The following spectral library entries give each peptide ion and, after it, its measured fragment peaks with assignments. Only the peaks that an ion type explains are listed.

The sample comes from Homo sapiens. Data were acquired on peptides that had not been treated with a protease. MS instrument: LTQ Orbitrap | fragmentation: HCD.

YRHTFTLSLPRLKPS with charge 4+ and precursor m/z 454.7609
(110.0710 17) [H immonium]
(120.0804 100) [F immonium]
(136.0753 53) [Y immonium]
(187.1434 55) [internal TL-CO]
(203.1019 88) [y2]
(215.1382 16) [internal TL]
(229.1180 19) [b3 2+]
(270.6363 18) [b4-H2O 2+]
(279.6419 22) [b4 2+]
(303.1439 27) [b2-NH3]
(320.1700 33) [b2]
(394.6939 25) [b6-H2O 2+]
(449.2763 15) [y8 2+]
(450.2560 20) [precursor-H2O 4+]
(450.5072 16) [precursor-NH3 4+]
(457.2287 49) [b3]
(495.3385 45) [internal PRLK]
(505.8194 16) [y9 2+]
(540.2674 17) [b4-H2O]
(558.2760 21) [b4]
(697.4313 56) [y6]
(810.5158 15) [y7]
(897.5484 67) [y8]
Posterior probability: 0.99

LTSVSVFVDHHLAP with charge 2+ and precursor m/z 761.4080
(110.0711 76) [H immonium]
(116.0703 41) [y1]
(120.0805 55) [F immonium]
(187.1071 49) [y2]
(187.1435 54) [a2]
(197.1278 42) [b2-H2O]
(215.1382 50) [b2]
(251.1493 18) [internal HL]
(274.1386 16) [internal SVS]
(275.1242 17) [internal HH]
(284.1593 100) [b3-H2O]
(383.2275 23) [b4-H2O]
(459.2453 18) [internal HHLA]
(935.4706 74) [y8]
(1034.5408 22) [y9]
(1121.5702 45) [y10]
Posterior probability: 0.99